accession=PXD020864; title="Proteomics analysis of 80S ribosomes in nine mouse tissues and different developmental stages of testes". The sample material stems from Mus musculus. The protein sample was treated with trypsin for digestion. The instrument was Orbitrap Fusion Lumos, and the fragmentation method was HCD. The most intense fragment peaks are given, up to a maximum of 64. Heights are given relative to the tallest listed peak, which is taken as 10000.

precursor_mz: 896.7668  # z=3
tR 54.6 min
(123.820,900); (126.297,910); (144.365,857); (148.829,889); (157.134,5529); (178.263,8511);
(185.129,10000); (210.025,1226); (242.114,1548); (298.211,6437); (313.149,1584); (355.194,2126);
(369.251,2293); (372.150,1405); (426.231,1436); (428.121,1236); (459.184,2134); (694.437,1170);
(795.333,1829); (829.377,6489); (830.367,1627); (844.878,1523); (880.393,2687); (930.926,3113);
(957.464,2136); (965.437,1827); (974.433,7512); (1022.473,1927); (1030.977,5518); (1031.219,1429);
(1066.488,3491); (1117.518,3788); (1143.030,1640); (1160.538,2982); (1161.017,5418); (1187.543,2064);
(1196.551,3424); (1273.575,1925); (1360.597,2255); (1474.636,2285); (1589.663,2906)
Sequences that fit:
* ALLASTAISTAVDNSGSGDKPSSVSHSE	99%
PTMs: none
Chemical formula: C110H182N32O46
Intensity explained: 67%
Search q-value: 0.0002
Source protein: MAGE family member A13 (Magea13, Q99PA7)
Residues: 293-320
Taxon: Mus musculus
Neutral mass: 2687.279 Da
Residues whose order the peaks leave open: A1-L2, S5-T6, G16-D19, P21-V24, H26-E28
Peak identities: y3 +HSE (372.150) | y4 +S (459.184) | y8 (829.377) | y9 +K (957.464) | y13 (1273.575) | y14 +S (1360.597) | y15 +N (1474.636) | y16 +D (1589.663) | y16²⁺ (795.333) | y17²⁺ +V (844.878) | y18²⁺ +A (880.393) | y19²⁺ +T (930.926) | y20²⁺ +S (974.433) | y21²⁺ +I (1030.977) | y22²⁺ +A (1066.488) | y24²⁺ +ST (1160.538) | b2 +AL (185.129) | b3 +L (298.211) | b4 +A (369.251) | y20-H2O²⁺ (965.437) | y21-NH3²⁺ (1022.473) | y25-NH3²⁺ (1187.543) | a2 (157.134)